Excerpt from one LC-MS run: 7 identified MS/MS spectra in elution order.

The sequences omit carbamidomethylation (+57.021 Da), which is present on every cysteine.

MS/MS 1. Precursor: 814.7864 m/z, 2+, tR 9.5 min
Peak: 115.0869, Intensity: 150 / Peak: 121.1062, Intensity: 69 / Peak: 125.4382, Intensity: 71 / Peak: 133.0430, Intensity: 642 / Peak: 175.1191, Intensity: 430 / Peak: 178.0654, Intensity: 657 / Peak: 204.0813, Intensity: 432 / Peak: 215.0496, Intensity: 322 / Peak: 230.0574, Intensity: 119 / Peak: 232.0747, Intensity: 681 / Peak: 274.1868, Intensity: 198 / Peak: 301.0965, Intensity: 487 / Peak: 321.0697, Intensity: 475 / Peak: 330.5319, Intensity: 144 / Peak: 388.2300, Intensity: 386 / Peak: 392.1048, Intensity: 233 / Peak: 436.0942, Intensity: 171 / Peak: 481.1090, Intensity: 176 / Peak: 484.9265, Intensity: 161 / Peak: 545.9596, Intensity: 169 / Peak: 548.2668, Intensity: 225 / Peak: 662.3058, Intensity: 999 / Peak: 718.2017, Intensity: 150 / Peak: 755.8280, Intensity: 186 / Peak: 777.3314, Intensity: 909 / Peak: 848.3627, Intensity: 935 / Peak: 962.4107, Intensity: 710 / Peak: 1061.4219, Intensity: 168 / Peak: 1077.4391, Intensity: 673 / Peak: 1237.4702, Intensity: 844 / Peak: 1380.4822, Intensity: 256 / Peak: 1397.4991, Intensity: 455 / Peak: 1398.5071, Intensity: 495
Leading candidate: ACCCDNADNCNVR, confident, 99%
Cleavages seen: 11 of 12
Explained peaks: 133.0430: immonium C(cam); 175.1191: y1; 204.0813: a2; 232.0747: b2; 274.1868: y2; 321.0697: internal CC; 388.2300: y3; 392.1048: b3; 436.0942: internal CCD; 548.2668: y4; 662.3058: y5; 777.3314: y6; 848.3627: y7; 962.4107: y8; 1077.4391: y9; 1237.4702: y10; 1380.4822: y11-NH3; 1397.4991: y11; 1398.5071: y11 isotope

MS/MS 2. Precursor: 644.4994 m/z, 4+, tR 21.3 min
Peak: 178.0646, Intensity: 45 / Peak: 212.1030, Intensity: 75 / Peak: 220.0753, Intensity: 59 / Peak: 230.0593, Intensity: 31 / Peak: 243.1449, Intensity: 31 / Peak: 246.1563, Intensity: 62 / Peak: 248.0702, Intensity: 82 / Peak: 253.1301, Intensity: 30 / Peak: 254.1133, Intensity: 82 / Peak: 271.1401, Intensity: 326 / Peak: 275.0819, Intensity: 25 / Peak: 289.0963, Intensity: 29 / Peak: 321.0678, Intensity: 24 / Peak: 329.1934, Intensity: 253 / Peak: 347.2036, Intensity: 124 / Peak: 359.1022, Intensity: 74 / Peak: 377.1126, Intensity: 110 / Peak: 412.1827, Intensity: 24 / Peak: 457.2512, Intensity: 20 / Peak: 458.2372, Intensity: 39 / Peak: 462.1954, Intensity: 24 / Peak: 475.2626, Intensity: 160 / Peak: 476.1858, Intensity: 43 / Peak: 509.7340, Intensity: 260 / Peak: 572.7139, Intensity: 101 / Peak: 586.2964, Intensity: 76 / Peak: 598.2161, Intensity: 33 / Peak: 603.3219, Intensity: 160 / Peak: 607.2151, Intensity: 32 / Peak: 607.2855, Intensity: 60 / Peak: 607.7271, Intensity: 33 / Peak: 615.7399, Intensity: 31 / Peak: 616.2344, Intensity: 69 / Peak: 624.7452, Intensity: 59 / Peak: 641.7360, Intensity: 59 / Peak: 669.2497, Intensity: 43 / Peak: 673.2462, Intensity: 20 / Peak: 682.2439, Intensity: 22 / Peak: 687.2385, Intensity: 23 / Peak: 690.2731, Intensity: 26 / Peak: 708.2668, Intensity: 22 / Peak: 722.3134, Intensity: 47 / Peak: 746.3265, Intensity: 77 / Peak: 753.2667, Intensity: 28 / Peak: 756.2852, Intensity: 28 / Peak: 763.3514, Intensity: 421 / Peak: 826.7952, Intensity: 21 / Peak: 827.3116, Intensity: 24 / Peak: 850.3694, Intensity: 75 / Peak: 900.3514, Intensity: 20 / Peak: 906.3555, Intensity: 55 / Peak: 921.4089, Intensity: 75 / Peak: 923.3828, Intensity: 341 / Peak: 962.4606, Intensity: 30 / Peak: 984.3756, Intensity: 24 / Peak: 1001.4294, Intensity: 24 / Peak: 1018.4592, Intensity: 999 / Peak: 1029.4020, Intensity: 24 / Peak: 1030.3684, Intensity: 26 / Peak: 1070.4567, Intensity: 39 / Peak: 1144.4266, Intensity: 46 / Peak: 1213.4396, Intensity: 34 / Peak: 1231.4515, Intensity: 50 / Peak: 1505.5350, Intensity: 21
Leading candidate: CSEVATHDEDSCNFCCQQTAR, confident, 99%
Cleavages seen: 14 of 20
Explained peaks: 220.0753: a2; 230.0593: b2-H2O; 246.1563: y2; 248.0702: b2; 275.0819: internal CN; 289.0963: internal CQ; 321.0678: internal CC; 329.1934: y3-H2O; 347.2036: y3; 359.1022: b3-H2O; 377.1126: b3; 457.2512: y4-H2O; 458.2372: y4-NH3; 462.1954: y7 2+; 475.2626: y4; 476.1858: b4; 572.7139: b10 2+; 586.2964: y5-NH3; 603.3219: y5; 616.2344: b11 2+; 687.2385: b12-H2O 2+; 746.3265: y6-NH3; 753.2667: b13 2+; 763.3514: y6; 826.7952: b14 2+; 900.3514: b8; 906.3555: y7-NH3; 923.3828: y7; 1029.4020: b9; 1070.4567: y8; 1144.4266: b10; 1213.4396: b11-H2O; 1231.4515: b11; 1505.5350: b13
Further peaks fit a co-eluting peptide: NGVPAQDYDGPR, 2+, precursor 644.80. Ions: 271.1401: b3; 607.2855: y5; 722.3134: y6; 850.3694: y7; 921.4089: y8; 1018.4592: y9

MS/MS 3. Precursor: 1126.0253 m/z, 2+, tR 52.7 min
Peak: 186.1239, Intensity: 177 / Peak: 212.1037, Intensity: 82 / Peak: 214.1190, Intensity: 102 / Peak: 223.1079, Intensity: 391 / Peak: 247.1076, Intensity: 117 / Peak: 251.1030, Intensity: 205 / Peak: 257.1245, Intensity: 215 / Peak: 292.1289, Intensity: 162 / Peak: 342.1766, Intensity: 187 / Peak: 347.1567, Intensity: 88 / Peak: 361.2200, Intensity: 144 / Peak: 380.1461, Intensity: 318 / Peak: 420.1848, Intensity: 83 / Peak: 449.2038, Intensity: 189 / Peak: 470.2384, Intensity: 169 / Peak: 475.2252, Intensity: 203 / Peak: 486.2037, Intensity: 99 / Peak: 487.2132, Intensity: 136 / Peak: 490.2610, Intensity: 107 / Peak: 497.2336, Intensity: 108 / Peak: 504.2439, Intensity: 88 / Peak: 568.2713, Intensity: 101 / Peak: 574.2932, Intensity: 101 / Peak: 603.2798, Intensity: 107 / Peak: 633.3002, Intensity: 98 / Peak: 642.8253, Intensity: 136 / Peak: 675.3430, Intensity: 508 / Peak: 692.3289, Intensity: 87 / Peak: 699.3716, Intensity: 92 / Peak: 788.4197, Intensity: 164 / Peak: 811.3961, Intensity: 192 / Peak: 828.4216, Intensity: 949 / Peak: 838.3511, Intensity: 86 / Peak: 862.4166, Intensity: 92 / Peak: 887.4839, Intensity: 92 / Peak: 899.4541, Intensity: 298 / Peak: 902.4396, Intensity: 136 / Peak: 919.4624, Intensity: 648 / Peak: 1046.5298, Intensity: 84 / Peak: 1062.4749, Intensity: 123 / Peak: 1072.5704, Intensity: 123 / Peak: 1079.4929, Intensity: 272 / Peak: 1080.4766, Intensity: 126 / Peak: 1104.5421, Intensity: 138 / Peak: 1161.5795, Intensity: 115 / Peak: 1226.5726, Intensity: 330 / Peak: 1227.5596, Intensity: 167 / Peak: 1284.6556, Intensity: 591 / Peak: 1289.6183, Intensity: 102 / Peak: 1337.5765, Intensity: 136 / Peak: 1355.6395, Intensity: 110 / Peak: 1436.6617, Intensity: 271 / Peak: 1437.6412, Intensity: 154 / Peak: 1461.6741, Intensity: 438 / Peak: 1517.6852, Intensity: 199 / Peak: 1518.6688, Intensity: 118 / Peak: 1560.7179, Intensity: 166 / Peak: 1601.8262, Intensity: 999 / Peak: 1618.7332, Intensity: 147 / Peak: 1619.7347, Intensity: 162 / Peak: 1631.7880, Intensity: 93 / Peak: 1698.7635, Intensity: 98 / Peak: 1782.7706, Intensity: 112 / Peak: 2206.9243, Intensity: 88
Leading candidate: NVQQYTYQFCPFGQNTQK, probable, 90%
Cleavages seen: 10 of 17
Explained peaks: 186.1239: a2; 214.1190: b2; 342.1766: b3; 420.1848: internal QQY; 470.2384: b4; 490.2610: y4; 633.3002: b5; 675.3430: y6; 902.4396: y8-NH3; 919.4624: y8; 1062.4749: y9-NH3; 1079.4929: y9; 1226.5726: y10; 1517.6852: y12; 1618.7332: y13; 1619.7347: y13 isotope
Further peaks fit a co-eluting peptide: YGLDATAVGDEGGFAPNIQDNK, 2+, precursor 1126.53. Ions: 449.2038: b4; 504.2439: y4; 692.3289: b7; 828.4216: y7; 899.4541: y8; 1046.5298: y9; 1289.6183: y12

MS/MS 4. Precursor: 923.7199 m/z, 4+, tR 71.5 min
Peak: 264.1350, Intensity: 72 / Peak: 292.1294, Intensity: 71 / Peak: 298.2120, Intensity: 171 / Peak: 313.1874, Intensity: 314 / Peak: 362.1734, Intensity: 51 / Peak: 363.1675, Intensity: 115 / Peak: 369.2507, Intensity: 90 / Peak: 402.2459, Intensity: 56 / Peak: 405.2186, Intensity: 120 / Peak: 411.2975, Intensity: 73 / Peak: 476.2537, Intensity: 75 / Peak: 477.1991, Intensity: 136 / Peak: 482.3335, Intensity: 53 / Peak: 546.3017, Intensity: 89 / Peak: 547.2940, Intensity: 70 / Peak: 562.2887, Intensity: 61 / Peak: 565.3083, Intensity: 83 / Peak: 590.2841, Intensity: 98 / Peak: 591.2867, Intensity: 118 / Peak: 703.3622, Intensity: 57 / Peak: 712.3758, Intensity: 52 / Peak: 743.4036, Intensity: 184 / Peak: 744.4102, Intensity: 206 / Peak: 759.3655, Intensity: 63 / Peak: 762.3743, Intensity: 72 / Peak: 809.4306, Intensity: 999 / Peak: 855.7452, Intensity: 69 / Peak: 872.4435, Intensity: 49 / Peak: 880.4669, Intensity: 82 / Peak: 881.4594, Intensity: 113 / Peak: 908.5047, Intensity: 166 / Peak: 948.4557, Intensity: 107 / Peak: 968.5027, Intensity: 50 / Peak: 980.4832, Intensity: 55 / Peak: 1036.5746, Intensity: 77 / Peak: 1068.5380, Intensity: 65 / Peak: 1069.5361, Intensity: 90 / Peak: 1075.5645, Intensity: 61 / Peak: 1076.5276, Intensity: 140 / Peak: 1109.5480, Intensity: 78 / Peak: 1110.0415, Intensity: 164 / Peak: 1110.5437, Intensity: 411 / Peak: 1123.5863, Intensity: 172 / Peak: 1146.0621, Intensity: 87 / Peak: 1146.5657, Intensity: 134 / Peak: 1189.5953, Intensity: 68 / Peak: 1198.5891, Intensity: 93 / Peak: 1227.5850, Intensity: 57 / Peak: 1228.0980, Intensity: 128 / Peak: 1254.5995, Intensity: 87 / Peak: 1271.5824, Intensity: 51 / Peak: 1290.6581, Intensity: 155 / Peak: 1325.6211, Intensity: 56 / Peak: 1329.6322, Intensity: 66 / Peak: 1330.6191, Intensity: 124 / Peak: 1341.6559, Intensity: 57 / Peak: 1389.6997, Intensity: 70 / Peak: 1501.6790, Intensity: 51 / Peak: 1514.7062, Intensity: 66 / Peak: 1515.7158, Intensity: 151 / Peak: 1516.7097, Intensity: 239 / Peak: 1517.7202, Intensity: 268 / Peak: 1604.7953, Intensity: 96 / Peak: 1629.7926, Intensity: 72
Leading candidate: AIILAAQQIQTGHQDFAIGGGMESMSQVPFYVQR, probable, 90%
Cleavages seen: 10 of 33
Explained peaks: 298.2120: b3; 369.2507: internal ILAA; 402.2459: y3; 405.2186: y6 2+; 411.2975: b4; 482.3335: b5; 565.3083: y4; 712.3758: y5; 809.4306: y6; 908.5047: y7; 1123.5863: y9; 1341.6559: y11

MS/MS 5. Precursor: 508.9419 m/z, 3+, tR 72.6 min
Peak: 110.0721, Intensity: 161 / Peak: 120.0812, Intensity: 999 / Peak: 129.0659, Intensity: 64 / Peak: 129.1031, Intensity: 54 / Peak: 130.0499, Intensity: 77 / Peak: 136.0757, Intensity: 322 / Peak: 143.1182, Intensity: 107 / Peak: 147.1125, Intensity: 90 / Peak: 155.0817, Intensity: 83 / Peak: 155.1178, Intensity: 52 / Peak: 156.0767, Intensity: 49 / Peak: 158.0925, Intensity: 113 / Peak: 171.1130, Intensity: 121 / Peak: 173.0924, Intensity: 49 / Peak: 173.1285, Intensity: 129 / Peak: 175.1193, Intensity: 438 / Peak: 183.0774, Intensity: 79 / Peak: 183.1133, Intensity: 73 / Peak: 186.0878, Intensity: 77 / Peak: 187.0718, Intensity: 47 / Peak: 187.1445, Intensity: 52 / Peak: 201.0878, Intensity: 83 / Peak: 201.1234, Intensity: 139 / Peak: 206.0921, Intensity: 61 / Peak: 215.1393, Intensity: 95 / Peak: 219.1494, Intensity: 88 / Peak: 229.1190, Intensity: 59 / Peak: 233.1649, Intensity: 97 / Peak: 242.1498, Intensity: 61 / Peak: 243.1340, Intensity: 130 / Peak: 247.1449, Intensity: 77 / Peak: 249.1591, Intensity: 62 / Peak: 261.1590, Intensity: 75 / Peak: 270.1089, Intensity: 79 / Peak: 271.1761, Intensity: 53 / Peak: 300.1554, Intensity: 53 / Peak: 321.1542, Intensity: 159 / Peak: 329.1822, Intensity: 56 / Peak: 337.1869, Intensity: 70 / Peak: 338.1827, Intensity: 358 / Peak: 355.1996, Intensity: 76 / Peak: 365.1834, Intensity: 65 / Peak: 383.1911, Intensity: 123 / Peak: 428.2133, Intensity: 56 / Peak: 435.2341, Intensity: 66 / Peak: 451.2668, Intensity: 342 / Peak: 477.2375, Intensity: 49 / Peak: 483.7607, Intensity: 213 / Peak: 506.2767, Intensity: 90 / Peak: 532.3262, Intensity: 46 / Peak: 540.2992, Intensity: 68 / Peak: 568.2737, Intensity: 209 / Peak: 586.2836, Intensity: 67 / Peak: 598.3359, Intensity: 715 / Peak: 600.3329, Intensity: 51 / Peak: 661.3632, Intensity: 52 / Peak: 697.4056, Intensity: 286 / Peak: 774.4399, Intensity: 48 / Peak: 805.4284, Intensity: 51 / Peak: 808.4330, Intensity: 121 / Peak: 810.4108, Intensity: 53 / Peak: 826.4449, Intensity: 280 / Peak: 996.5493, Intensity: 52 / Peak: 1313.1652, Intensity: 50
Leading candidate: EASIQGLEVFLYR, confident, 99%
Cleavages seen: 9 of 12
Explained peaks: 120.0812: immonium F; 136.0757: immonium Y; 143.1182: internal GL-CO; 158.0925: y1-NH3; 171.1130: internal GL; 173.0924: a2; 173.1285: internal SI-CO; 175.1193: y1; 183.0774: b2-H2O; 183.1133: internal SI-H2O; 186.0878: internal QG; 201.0878: b2; 201.1234: internal SI; 215.1393: internal LE-CO; 219.1494: internal VF-CO; 229.1190: internal EV; 233.1649: internal FL-CO; 242.1498: internal IQ; 243.1340: internal LE; 247.1449: internal VF; 261.1590: internal FL; 270.1089: b3-H2O; 300.1554: internal GLE; 321.1542: y2-NH3; 329.1822: internal SIQ; 338.1827: y2; 383.1911: b4-H2O; 428.2133: internal QGLE; 451.2668: y3; 568.2737: b6-H2O; 586.2836: b6; 598.3359: y4; 697.4056: y5; 808.4330: y6-H2O; 826.4449: y6; 996.5493: y8

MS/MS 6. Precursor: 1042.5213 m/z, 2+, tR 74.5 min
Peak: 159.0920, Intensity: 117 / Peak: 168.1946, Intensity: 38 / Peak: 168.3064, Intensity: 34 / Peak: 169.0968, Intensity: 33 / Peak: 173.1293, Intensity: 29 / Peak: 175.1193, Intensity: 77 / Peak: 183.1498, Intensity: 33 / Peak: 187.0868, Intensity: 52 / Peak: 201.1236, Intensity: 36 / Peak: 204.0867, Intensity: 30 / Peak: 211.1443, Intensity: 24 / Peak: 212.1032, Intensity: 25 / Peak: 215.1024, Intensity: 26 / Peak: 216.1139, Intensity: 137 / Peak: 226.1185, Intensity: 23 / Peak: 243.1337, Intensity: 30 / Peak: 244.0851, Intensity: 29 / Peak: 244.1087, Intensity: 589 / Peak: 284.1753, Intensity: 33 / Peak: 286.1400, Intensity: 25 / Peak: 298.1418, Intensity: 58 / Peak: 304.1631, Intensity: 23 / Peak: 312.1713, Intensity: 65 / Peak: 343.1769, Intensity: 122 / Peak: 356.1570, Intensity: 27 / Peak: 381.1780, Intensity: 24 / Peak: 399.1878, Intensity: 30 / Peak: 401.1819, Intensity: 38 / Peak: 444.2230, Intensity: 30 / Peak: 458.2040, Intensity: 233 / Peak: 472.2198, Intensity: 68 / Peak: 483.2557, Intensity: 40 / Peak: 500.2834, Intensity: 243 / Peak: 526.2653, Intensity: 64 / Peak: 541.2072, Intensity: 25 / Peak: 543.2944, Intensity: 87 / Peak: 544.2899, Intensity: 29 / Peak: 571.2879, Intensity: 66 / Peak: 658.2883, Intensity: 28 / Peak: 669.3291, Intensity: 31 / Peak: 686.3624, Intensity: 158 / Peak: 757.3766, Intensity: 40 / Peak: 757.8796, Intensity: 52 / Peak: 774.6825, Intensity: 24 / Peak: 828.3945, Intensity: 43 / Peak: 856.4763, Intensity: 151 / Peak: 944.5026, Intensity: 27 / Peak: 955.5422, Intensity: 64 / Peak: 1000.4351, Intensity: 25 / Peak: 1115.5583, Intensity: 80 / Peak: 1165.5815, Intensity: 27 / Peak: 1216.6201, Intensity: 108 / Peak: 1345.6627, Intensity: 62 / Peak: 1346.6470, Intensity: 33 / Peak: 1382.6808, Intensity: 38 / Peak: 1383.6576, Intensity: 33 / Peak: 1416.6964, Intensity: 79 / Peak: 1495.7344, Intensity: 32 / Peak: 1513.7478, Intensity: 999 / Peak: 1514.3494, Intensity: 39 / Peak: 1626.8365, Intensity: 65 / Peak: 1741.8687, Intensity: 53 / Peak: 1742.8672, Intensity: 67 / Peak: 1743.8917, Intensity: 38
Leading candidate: GWVDIPAETCVGIWPVER, confident, 99%
Cleavages seen: 14 of 17
Explained peaks: 159.0920: immonium W; 169.0968: internal PA; 175.1193: y1; 183.1498: internal IP-CO; 211.1443: internal IP; 215.1024: internal VD; 216.1139: a2; 244.1087: b2; 298.1418: internal PAE; 304.1631: y2; 343.1769: b3; 399.1878: internal PAET; 401.1819: internal WVD; 458.2040: b4; 483.2557: y4-NH3; 500.2834: y4; 543.2944: a5; 571.2879: b5; 658.2883: internal PAETCV; 669.3291: y5-NH3; 686.3624: y5; 757.3766: y13 2+; 757.8796: y13 2+ isotope; 856.4763: y7; 955.5422: y8; 1115.5583: y9; 1216.6201: y10; 1345.6627: y11; 1416.6964: y12; 1495.7344: y13-H2O; 1513.7478: y13; 1626.8365: y14; 1741.8687: y15; 1742.8672: y15 isotope

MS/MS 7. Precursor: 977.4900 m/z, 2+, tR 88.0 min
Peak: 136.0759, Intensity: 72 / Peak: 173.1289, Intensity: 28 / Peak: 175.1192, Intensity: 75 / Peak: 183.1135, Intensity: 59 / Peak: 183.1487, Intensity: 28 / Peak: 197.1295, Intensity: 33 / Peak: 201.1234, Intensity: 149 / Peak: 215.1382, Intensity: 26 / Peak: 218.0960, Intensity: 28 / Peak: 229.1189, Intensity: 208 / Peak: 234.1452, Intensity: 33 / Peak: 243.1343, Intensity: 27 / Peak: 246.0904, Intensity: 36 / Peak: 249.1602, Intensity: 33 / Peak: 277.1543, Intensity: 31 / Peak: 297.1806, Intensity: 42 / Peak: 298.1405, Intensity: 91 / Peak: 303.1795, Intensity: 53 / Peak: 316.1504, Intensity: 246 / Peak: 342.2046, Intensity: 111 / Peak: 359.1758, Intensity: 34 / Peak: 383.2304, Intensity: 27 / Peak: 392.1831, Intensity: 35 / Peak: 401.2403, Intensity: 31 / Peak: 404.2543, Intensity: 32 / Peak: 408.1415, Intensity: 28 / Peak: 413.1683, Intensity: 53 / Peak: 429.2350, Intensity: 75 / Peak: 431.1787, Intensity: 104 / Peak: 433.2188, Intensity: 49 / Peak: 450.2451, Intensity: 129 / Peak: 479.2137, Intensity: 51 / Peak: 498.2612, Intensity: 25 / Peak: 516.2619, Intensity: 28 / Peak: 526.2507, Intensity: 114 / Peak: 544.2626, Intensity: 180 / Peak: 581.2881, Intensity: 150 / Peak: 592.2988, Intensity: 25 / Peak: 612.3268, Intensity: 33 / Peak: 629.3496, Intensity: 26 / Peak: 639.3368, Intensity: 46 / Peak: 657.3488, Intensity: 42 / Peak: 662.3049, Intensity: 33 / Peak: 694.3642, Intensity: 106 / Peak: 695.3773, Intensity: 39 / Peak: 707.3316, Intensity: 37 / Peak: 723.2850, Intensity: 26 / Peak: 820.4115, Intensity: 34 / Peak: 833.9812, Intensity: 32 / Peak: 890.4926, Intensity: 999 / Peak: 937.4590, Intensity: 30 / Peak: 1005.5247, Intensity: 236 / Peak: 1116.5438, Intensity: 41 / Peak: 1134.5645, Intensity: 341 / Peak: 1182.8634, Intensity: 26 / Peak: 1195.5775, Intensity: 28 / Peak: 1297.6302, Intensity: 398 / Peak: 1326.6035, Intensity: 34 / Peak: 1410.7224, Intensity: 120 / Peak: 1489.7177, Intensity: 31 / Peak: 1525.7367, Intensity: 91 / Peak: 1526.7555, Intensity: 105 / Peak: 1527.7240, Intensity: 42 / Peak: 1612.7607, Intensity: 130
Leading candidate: LDLSDLYEDPVLMFQR, confident, 99%
Cleavages seen: 13 of 15
Explained peaks: 136.0759: immonium Y; 175.1192: y1; 197.1295: internal PV; 201.1234: a2; 229.1189: b2; 249.1602: internal LY-CO; 277.1543: internal LY; 298.1405: internal DLS-H2O; 303.1795: y2; 316.1504: internal DLS; 342.2046: b3; 392.1831: internal DLY; 401.2403: a4; 408.1415: internal YED; 429.2350: b4; 431.1787: internal DLSD; 433.2188: y3-NH3; 450.2451: y3; 479.2137: internal SDLY; 526.2507: b5-H2O; 544.2626: b5; 581.2881: y4; 629.3496: a6; 639.3368: b6-H2O; 657.3488: b6; 694.3642: y5; 820.4115: b7; 890.4926: y7; 1005.5247: y8; 1116.5438: y9-H2O; 1134.5645: y9; 1297.6302: y10; 1410.7224: y11; 1525.7367: y12; 1612.7607: y13

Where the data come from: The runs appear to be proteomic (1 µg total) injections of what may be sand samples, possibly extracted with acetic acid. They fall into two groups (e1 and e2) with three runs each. The digest was prepared with trypsin. Fragmented by HCD.